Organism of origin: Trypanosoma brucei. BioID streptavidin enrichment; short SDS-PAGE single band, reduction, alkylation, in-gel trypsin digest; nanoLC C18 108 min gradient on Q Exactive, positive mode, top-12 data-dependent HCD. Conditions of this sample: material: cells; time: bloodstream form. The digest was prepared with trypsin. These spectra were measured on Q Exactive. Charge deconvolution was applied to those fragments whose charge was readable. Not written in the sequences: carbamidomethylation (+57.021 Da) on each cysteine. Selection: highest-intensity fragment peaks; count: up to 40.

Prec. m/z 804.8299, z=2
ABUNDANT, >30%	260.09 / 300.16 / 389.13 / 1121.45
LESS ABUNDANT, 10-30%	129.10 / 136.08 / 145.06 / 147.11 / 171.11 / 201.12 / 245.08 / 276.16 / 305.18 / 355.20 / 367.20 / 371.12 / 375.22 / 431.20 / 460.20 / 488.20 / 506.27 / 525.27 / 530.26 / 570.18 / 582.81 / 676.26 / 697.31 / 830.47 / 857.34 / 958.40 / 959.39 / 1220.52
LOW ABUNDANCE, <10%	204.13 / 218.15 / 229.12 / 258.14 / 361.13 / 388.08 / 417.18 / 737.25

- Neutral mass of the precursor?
  Computed: 1607.645 Da. Method: (m/z − 1.00728) × 2.

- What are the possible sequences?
  SGDEVYTCGDGTYGK
Assignment confidence: confident, 99%

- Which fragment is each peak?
  129.10 is y1-H2O, 136.08 is Y immonium, 145.06 is b2, 147.11 is y1, 201.12 is int EV-CO, 204.13 is y2, 229.12 is int EV, 245.08 is int DE, 260.09 is b3, 361.13 is a4, 367.20 is y3, 371.12 is b4-H2O, 389.13 is b4, 460.20 is a5, 488.20 is b5, 525.27 is y5, 697.31 is y7, 857.34 is y8, 958.40 is y9, 1121.45 is y10, 1220.52 is y11

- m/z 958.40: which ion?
  For m/z 958.40, the assignment is y9: the last 9 residues (TCGDGTYGK), charge 1+.

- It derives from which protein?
  Regulator of chromosome condensation (Tb11.01.2100, Q383P6), residues 280 to 294.

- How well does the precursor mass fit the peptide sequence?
  The deviation from the calculated m/z of 804.8278 is +2.7 ppm.

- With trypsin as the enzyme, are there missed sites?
  None present.